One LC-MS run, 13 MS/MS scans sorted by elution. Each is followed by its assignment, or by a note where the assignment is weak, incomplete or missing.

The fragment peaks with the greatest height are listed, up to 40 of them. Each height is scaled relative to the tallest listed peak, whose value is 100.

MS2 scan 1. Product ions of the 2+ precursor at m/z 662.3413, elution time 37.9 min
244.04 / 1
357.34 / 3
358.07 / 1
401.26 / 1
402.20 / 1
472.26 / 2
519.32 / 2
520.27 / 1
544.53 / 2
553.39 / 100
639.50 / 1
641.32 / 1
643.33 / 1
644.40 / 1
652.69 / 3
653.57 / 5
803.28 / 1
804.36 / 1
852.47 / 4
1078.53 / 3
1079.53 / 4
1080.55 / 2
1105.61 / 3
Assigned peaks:
  852.47 y7
  1105.61 y10
  553.39 y10²⁺
  472.26 b5
  653.57 p-H2O²⁺
Candidates, best first: {"AFPGVTQNYAQK": "60%"}

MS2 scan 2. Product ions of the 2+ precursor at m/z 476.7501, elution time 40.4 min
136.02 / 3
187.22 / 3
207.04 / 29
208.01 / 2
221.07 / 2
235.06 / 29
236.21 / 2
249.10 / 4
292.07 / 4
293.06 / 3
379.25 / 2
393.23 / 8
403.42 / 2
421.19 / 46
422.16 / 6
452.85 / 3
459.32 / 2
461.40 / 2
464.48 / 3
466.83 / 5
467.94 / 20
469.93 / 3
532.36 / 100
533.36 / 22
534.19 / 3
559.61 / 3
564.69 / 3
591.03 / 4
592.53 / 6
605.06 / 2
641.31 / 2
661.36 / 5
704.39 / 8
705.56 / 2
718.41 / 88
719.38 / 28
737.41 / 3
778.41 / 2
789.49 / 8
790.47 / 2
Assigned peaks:
  532.36 y4
  661.36 y5
  718.41 y6
  789.49 y7
  235.06 b2
  292.07 b3
  421.19 b4
  778.41 b7
  207.04 a2
  393.23 a4
  467.94 p-H2O²⁺
  422.16 b4 isotope
  533.36 y4 isotope
  719.38 y6 isotope
  790.47 y7 isotope
Candidates, best first: {"YAGEPFLR": "99%"}
Modified residues: none; Matched intensity: 84%; Species: Acidithiobacillus caldus

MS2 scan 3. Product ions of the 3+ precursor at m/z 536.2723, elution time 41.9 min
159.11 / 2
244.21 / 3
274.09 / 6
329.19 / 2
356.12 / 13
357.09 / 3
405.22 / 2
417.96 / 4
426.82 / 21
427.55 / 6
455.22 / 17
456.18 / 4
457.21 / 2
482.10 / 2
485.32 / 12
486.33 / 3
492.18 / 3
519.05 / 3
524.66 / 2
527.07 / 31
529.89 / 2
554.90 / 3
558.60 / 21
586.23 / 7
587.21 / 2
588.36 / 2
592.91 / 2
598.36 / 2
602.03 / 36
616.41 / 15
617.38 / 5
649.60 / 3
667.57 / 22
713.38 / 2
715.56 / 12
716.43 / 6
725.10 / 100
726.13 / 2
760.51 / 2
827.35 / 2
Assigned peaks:
  558.60 y12²⁺
  602.03 y13²⁺
  667.57 y14²⁺
  725.10 y15²⁺
  159.11 b2
  274.09 b3
  405.22 b4
  492.18 b5
  485.32 y10-H2O²⁺
Candidates, best first: {"SADMSGALATIGSGGRR": "90%"}
Modified residues: none; Matched intensity: 52%; Species: Acidithiobacillus caldus

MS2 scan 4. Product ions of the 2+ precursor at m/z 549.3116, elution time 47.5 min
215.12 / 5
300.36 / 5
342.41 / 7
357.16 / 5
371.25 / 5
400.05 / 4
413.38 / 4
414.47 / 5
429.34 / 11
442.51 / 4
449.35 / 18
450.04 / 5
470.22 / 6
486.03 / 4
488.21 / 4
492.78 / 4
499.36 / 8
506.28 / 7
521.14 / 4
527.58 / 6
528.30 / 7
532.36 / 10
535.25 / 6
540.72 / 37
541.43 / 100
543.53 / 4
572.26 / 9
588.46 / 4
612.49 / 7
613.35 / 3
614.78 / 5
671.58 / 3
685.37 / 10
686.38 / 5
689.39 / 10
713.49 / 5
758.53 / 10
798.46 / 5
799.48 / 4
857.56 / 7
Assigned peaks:
  572.26 y4
  685.37 y5
  798.46 y6
  449.35 y7²⁺
  300.36 b3
  413.38 b4
  758.53 a7
  540.72 p-H2O²⁺
  686.38 y5 isotope
Candidates, best first: {"SLVLLMEHR": "98%"}
Modified residues: none; Matched intensity: 28%; Species: Acidithiobacillus caldus

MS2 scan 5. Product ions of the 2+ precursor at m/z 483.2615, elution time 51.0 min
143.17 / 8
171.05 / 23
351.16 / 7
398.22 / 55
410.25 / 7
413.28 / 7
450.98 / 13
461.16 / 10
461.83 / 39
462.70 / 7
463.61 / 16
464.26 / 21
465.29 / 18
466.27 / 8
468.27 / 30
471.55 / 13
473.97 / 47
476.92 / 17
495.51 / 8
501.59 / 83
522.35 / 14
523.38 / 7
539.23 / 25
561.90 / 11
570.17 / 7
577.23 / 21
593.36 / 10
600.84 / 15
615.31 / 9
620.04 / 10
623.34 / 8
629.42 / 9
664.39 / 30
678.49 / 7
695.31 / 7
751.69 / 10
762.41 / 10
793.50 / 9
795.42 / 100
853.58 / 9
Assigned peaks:
  351.16 y3
  464.26 y4
  593.36 y5
  664.39 y6
  795.42 y7
  398.22 y7²⁺
  171.05 b2
  615.31 b6
  762.41 b7
  143.17 a2
  473.97 p-H2O²⁺
Candidates, best first: {"AVMAELFGK": "99%"}
Modified residues: none; Matched intensity: 42%; Species: Acidithiobacillus caldus

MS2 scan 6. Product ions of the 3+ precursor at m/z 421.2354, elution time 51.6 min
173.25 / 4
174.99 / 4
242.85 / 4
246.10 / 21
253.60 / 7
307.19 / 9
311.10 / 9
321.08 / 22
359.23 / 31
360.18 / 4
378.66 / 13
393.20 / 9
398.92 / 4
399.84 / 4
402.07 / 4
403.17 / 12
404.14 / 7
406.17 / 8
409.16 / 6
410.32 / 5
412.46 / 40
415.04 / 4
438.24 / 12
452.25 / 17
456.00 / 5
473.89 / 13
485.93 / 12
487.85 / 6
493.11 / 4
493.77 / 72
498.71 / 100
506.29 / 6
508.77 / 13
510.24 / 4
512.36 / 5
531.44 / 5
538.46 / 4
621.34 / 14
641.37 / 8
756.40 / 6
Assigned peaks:
  174.99 y1
  246.10 y2
  359.23 y3
  506.29 y4
  621.34 y5
  311.10 y5²⁺
  512.36 b4
  641.37 b5
  321.08 b5²⁺
  756.40 b6
  378.66 b6²⁺
  452.25 b7²⁺
  508.77 b8²⁺
  360.18 y3 isotope
Candidates, best first: {"IREIEDFLAR": "99%"}
Modified residues: none; Matched intensity: 33%; Species: Acidithiobacillus caldus

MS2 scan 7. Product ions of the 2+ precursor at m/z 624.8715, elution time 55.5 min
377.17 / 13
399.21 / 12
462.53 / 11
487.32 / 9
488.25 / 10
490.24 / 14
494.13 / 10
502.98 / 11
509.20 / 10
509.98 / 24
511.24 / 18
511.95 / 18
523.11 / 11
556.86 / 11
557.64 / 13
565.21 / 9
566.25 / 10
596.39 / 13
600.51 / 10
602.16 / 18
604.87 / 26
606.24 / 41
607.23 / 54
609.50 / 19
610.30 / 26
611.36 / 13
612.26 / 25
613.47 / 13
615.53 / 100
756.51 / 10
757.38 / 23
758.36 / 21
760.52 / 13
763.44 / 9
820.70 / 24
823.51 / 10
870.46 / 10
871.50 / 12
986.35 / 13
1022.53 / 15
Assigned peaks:
  487.32 y4
  600.51 y5
  763.44 y6
  1022.53 y9
  511.95 y9²⁺
  615.53 p-H2O²⁺
Candidates, best first: {"LLTTGYLQALR": "99%"}
Modified residues: none; Matched intensity: 22%

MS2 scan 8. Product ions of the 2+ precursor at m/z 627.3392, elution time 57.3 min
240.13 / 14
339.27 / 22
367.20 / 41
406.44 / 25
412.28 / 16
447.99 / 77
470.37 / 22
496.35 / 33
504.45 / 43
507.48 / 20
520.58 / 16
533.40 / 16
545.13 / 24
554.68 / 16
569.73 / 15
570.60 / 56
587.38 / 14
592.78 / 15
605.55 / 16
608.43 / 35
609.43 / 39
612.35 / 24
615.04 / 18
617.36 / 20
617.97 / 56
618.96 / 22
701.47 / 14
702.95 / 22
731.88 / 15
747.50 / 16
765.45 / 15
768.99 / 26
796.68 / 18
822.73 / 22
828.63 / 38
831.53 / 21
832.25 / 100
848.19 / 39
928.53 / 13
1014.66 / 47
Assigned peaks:
  828.63 y8
  496.35 y9²⁺
  617.97 p-H2O²⁺
Candidates, best first: {"FDYPVFVAAPK": "85%"}
Modified residues: none; Matched intensity: 11%; Species: Acidithiobacillus caldus

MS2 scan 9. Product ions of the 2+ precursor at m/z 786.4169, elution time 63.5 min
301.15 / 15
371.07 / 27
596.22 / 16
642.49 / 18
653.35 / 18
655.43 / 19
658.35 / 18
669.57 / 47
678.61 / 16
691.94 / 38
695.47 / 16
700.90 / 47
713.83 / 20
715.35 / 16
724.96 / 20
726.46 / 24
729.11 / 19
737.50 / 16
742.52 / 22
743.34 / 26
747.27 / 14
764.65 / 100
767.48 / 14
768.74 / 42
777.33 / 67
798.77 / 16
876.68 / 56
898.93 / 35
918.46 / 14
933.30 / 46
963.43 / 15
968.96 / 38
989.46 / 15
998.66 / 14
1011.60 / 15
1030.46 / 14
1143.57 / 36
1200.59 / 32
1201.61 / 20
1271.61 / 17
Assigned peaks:
  301.15 y3
  655.43 y6
  726.46 y7
  1011.60 y9
  700.90 y12²⁺
  747.27 b6
  1030.46 b9
  1143.57 b10
  1271.61 b11
  729.11 b6-H2O
  777.33 p-H2O²⁺
Candidates, best first: {"GNPEYWVALIQPGK": "99%"}
Modified residues: none; Matched intensity: 27%; Species: Acidithiobacillus caldus

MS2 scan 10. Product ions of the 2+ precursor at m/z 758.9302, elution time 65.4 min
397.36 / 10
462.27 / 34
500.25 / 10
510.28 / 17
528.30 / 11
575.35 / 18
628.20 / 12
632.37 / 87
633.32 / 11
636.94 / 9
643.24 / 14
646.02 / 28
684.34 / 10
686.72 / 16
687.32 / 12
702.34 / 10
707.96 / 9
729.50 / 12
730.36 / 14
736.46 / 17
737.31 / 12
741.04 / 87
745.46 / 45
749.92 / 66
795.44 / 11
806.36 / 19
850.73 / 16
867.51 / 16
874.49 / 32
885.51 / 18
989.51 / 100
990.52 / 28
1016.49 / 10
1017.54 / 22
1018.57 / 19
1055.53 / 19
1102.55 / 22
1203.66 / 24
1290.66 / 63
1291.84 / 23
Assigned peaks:
  462.27 y4
  575.35 y5
  632.37 y6
  745.46 y7
  874.49 y8
  989.51 y9
  1102.55 y10
  1203.66 y11
  1290.66 y12
  646.02 y12²⁺
  702.34 y13²⁺
  528.30 b5
  643.24 b6
  885.51 b8
  1055.53 b10
  636.94 y12-H2O²⁺
  397.36 b4-H2O
  510.28 b5-H2O
  867.51 b8-H2O
  500.25 a5
  749.92 p-H2O²⁺
  633.32 y6 isotope
  990.52 y9 isotope
  1291.84 y12 isotope
Candidates, best first: {"LLSTLDELGIDSLK": "99%"}
Modified residues: none; Matched intensity: 71%; Species: Acidithiobacillus caldus

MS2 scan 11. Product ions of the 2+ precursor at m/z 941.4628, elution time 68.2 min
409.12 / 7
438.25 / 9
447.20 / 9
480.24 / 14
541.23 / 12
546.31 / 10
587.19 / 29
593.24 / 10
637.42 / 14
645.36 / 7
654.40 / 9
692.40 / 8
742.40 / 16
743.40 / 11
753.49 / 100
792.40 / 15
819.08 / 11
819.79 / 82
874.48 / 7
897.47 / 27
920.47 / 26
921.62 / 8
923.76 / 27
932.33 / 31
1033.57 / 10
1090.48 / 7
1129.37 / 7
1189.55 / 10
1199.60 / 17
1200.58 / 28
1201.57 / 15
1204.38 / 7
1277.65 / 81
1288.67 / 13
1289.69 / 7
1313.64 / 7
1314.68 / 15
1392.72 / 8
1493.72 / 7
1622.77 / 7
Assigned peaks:
  447.20 y4
  546.31 y5
  645.36 y6
  792.40 y7
  920.47 y8
  1033.57 y9
  1277.65 y11
  1392.72 y12
  1493.72 y13
  1622.77 y14
  1090.48 b9
  587.19 b5-H2O
  932.33 p-H2O²⁺
  921.62 y8 isotope
Candidates, best first: {"QMETDPFIQFVVANDK": "99%"}
Modified residues: none; Matched intensity: 34%; Species: Acidithiobacillus caldus

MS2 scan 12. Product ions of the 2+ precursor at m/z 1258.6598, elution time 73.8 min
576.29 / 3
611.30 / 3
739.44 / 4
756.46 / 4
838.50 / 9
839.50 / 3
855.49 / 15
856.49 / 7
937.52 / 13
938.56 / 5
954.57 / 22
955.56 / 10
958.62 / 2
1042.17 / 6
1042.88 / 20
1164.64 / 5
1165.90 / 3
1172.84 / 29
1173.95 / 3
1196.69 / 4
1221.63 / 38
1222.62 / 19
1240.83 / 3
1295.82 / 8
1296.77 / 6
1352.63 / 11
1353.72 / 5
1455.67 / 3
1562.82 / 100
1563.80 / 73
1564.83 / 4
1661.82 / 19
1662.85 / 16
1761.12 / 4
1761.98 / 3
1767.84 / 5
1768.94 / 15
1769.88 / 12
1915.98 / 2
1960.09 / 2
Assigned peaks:
  576.29 y6
  1221.63 y12
  1352.63 y13
  1562.82 y15
  1661.82 y16
  1960.09 y19
  756.46 b7
  855.49 b8
  954.57 b9
  1164.64 b11
  1295.82 b12
  611.30 b6-NH3
  739.44 b7-NH3
  838.50 b8-NH3
  937.52 b9-NH3
  839.50 b8-NH3 isotope
  856.49 b8 isotope
  938.56 b9-NH3 isotope
  955.56 b9 isotope
  1222.62 y12 isotope
  1296.77 b12 isotope
  1353.72 y13 isotope
  1563.80 y15 isotope
  1662.85 y16 isotope
Candidates, best first: {"VNLVMAQVVPLMPSDQAFASGVDK": "90%"}
Modified residues: none; Matched intensity: 77%; Species: Acidithiobacillus caldus

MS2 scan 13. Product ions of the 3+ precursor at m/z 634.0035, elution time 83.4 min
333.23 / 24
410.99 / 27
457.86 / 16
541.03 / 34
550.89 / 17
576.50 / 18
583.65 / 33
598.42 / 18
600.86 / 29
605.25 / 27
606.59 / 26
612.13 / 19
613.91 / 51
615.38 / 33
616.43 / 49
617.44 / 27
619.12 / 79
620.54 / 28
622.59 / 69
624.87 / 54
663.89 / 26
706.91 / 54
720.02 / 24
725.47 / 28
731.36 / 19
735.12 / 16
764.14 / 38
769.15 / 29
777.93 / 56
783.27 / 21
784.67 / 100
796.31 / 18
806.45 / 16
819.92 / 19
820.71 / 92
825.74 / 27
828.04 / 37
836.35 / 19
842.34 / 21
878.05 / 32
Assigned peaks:
  333.23 y3
  598.42 b11²⁺
  735.12 b14²⁺
  784.67 b15²⁺
  842.34 b16²⁺
  410.99 b8²⁺ or y8²⁺
  541.03 b10²⁺ or y10²⁺
  576.50 y6 or b6-H2O
  820.71 b8 or y8
Candidates, best first: {"ARPVAVLLMEDESGVDAK": "90%"}
Modified residues: none; Matched intensity: 26%; Species: Acidithiobacillus caldus

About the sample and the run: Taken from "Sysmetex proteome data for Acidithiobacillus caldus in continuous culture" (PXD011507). The sample derives from Acidithiobacillus caldus. Acetone-precipitated proteins dissolved in urea/thiourea, reduced with DTT, alkylated with iodoacetamide, digested with LysC then trypsin, desalted on STAGE tips; nano-LC with a 180 min gradient, Orbitrap MS/MS, positive mode, data-dependent acquisition. Conditions of this sample: strain: DSM 8584; genome: GCF_000175575.2; setting: axenic continuous culture, 38 °C; medium: Mackintosh basal salt medium with 5 mM potassium tetrathionate, pH 2.0. Digestion enzyme: trypsin. Acquisition: CID on LTQ Orbitrap Elite. MS2 resolution: low (0.5 m/z tolerance).